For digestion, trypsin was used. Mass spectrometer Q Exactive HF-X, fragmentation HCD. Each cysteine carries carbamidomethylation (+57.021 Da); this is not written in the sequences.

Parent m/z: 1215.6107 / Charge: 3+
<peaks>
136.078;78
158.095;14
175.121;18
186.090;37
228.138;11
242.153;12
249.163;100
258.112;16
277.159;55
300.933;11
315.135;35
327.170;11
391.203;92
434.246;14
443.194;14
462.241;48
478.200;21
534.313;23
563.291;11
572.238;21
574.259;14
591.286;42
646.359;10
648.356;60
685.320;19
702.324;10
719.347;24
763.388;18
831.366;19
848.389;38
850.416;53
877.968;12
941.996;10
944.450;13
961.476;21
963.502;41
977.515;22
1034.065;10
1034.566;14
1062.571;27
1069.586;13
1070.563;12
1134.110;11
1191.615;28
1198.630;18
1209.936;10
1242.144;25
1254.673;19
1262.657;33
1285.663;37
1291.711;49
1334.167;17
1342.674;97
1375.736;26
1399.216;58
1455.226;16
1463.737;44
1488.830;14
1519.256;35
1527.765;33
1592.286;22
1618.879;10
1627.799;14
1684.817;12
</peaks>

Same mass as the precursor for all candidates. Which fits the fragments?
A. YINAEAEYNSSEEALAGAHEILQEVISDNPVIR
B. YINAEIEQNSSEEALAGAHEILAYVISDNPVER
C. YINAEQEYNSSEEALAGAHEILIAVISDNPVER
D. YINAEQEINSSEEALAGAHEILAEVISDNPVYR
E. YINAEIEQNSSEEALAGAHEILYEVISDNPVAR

Answer D: YINAEQEINSSEEALAGAHEILAEVISDNPVYR. Counting the matched b and y ions gives 9 for A, 23 for B, 13 for C, 33 for D and 22 for E.

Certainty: near certain
Interpreted peaks: y1 at 175.121 | y4 at 534.313 | y5 at 648.356 | y6 at 763.388 | y7 at 850.416 | y8 at 963.502 | y9 at 1062.571 | y10 at 1191.615 | y11 at 1262.657 | y12 at 1375.736 | y13 at 1488.830 | y15++ at 877.968 | y17++ at 941.996 | y18++ at 977.515 | y19++ at 1034.065 | y20++ at 1069.586 | y21++ at 1134.110 | y22++ at 1198.630 | y23++ at 1242.144 | y24++ at 1285.663 | y25++ at 1342.674 | y26++ at 1399.216 | y27++ at 1463.737 | y28++ at 1527.765 | y29++ at 1592.286 | y30++ at 1627.799 | y31++ at 1684.817 | b2 at 277.159 | b3 at 391.203 | b4 at 462.241 | b5 at 591.286 | b6 at 719.347 | b7 at 848.389 | b8 at 961.476 | y1-NH3 at 158.095 | y25-NH3++ at 1334.167 | y27-NH3++ at 1455.226 | y28-NH3++ at 1519.256 | b5-NH3 at 574.259 | b6-NH3 at 702.324 | b7-NH3 at 831.366 | b8-NH3 at 944.450 | a2 at 249.163 | a4 at 434.246 | a5 at 563.291 | p-NH3+++ at 1209.936 | internal-NA at 186.090 | internal-IN at 228.138 | internal-LAG at 242.153 | internal-EQ at 258.112 | internal-NAE at 315.135 | internal-NAEQ at 443.194 | imm. Y at 136.078 | y19++ 13C at 1034.566